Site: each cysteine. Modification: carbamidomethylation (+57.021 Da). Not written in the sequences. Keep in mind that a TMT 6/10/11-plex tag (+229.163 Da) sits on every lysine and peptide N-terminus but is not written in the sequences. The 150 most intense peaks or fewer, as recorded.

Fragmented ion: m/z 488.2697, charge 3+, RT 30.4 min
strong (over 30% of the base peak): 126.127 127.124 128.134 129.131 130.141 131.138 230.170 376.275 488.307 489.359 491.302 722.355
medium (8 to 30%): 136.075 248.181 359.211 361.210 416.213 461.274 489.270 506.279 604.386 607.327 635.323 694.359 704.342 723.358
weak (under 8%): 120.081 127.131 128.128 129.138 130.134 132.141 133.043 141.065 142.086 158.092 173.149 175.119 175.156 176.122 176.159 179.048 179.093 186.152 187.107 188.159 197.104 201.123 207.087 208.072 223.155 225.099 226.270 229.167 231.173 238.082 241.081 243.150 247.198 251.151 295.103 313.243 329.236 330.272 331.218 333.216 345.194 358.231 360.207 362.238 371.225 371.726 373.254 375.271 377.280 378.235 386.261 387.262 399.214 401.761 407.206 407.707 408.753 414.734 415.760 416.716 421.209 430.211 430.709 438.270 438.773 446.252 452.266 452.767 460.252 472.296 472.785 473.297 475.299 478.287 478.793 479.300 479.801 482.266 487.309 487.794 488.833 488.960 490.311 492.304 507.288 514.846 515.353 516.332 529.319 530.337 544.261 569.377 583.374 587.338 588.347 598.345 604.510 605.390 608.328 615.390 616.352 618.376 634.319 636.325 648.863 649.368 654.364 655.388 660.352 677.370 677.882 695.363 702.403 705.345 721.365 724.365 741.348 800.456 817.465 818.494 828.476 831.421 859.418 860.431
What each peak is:
- imm. F, 120.08
- tag reporter, 126.13
- tag reporter, 127.12
- tag reporter, 127.13
- tag reporter, 128.13
- tag reporter, 128.13
- tag reporter, 129.13
- tag reporter, 129.14
- tag reporter, 130.13
- tag reporter, 130.14
- tag reporter, 131.14
- tag reporter 13C, 132.14
- SH-CO internal, 197.10
- SH-H2O internal, 207.09
- HL-CO internal, 223.16
- SH internal, 225.10
- whole tag, 230.17
- whole tag 13C, 231.17
- HL internal, 251.15
- a1, 331.22
- b1, 359.21
- y4(2+), 371.23
- y4(2+) 13C, 371.73
- y1, 376.28
- y1 13C, 377.28
- b5-H2O(2+), 421.21
- b5(2+), 430.21
- b5(2+) 13C, 430.71
- a2, 478.29
- precursor-H2O(3+), 482.27
- y2, 491.30
- y2 13C, 492.30
- b2, 506.28
- b7(2+), 544.26
- y3, 604.39
- y3 13C, 605.39
- a3, 607.33
- a3 13C, 608.33
- b3, 635.32
- b3 13C, 636.33
- a4, 694.36
- a4 13C, 695.36
- b4-H2O, 704.34
- b4-H2O 13C, 705.35
- b4, 722.36
- b4 13C, 723.36
- b4 13C2, 724.37
- y5, 828.48
- a5, 831.42
- b5, 859.42
Likeliest peptide: EFESHLDK - high, 99%
Elemental formula: C60[13C]8H105N13[15N]2O20
Precursor mass error: +0.2 ppm
Share of listed intensity explained: 58%
Protein: N-lysine methyltransferase SMYD2 (SMYD2, Q9NRG4)
Protein's organism: Homo sapiens
Neutral mass: 1461.787 Da
Order taken from the database: none

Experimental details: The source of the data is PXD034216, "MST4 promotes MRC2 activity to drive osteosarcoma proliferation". This sample is of Homo sapiens origin. The sample: strain: SaOS-2; material: osteosarcoma cells; tmt mix: MST4 overexpression and empty vector control, three replicates each. The digestion used trypsin. The instrument in this experiment was Orbitrap Fusion; ions were fragmented by HCD.